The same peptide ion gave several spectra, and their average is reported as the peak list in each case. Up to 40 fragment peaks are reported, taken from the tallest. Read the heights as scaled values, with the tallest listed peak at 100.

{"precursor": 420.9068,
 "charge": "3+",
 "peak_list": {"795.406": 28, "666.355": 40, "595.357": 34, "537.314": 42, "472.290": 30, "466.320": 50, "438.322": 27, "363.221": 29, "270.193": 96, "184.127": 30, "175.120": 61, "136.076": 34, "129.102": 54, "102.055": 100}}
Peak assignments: 102.055 = imm. E; 136.076 = imm. Y; 175.120 = y1; 184.127 = b3²⁺; 270.193 = b2; 438.322 = a4; 466.320 = b4; 537.314 = y4; 595.357 = b5; 666.355 = y5
ID: RLPVEEAYKR
How sure: 99%
Other candidates: none
Molecular formula: C56H93N17O16 | Monoisotopic mass: 1259.6986 Da | Intensity explained: 78% | Protein: Desmoplakin (DSP, P15924) | Protein positions: 2309-2318 | Protein's organism: Homo sapiens | Order not shown by the fragments: R1-L2, A7-K9

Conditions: Organism(s): Homo sapiens. Method used for fragmentation: HCD.